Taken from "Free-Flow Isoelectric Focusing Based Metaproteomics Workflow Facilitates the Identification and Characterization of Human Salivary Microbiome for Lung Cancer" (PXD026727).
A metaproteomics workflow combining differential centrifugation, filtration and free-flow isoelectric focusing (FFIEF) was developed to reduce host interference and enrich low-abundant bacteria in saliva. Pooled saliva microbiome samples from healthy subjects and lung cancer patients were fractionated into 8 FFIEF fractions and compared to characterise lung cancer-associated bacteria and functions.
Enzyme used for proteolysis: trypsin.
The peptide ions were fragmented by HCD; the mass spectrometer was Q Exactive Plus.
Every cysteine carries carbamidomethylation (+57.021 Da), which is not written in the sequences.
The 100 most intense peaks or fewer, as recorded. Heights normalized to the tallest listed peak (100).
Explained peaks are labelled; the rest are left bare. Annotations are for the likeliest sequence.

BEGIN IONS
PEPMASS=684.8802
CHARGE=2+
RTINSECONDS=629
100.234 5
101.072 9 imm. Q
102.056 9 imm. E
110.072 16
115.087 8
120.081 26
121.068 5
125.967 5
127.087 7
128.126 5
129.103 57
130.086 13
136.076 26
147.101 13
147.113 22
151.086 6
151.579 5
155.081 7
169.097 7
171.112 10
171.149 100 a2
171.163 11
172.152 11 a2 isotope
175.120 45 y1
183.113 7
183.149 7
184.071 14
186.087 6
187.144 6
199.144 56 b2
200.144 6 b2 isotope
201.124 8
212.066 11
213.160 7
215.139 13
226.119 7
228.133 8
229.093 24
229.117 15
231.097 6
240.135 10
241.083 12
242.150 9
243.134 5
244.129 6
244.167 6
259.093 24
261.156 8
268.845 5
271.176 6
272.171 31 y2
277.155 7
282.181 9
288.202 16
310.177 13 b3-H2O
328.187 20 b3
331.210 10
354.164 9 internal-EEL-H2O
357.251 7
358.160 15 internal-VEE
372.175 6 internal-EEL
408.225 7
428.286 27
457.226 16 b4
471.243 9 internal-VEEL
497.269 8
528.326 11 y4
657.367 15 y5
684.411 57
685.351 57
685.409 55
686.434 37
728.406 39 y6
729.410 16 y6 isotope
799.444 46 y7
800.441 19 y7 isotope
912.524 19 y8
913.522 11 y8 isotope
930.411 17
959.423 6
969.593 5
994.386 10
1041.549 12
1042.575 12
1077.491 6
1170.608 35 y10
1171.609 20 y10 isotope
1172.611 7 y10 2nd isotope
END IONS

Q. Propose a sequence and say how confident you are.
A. VVEELAAEQKPR
Conf.: very high, 99%

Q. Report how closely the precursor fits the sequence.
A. Against the calculated m/z of 684.8777, the error is +3.6 ppm.